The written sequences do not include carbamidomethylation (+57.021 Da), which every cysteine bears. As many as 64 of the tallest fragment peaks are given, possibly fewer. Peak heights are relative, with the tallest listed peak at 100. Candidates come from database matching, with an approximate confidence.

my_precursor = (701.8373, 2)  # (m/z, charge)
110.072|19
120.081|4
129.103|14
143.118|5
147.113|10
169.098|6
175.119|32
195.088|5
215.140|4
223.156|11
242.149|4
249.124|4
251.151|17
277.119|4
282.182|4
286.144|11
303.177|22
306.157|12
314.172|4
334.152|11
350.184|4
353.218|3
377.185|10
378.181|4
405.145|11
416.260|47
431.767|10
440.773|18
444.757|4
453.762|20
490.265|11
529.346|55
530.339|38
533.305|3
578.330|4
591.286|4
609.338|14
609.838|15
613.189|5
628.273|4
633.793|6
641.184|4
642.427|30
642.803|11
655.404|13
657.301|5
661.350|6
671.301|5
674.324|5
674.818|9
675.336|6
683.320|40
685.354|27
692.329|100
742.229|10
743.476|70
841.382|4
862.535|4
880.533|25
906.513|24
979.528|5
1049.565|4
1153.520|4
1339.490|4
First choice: CDSCHTLLLQR (highly likely)
Theoretical neutral mass: 1401.6493 Da; Precursor error: +7.7 ppm; Share of listed intensity explained: 36%
Assignments: 110.072 -> immonium H, 175.119 -> y1+, 303.177 -> y2+, 416.260 -> y3+, 431.767 -> y7-H2O++, 440.773 -> y7++, 529.346 -> y4+, 642.427 -> y5+, 743.476 -> y6+, 862.535 -> y7-H2O+, 880.533 -> y7+

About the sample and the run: The sample was prepared from Homo sapiens. The experiment used HCD for fragmentation.